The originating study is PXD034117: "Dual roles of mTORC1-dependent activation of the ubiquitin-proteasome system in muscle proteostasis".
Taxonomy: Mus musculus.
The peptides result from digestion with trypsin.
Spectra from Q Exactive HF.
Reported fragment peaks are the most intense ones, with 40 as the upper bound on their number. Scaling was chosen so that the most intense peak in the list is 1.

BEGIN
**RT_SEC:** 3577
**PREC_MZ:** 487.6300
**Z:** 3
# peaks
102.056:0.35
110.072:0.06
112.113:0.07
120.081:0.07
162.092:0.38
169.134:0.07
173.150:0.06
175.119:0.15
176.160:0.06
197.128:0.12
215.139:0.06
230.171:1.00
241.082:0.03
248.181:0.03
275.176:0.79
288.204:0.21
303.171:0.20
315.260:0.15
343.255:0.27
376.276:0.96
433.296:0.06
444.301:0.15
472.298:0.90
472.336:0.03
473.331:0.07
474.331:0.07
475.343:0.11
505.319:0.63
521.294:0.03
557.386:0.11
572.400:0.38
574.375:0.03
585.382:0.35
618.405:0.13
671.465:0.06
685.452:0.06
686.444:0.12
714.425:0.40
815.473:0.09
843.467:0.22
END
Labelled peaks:
102.056 → Imm-E
230.171 → cleaved tag
315.260 → a(1)
343.255 → b(1)
376.276 → y(1)
444.301 → a(2)
472.298 → b(2)
505.319 → y(2)
557.386 → a(3)
585.382 → b(3)
618.405 → y(3)
714.425 → b(4)
815.473 → a(5)
843.467 → b(5)
Potential peptides:
  (+229.16)-LEIEELEK(+229.16): strong
Modified residues: a TMT 6/10/11-plex tag on the N-terminus and a TMT 6/10/11-plex tag on K8; Chemical formula: C60[13C]8H115N11[15N]2O21; Monoisotopic mass: 1459.8540 Da; Intensity explained: 63%; Bonds covered: 7 of 7; Measured neutral mass: 1459.868 Da; Stretches of unproven order: none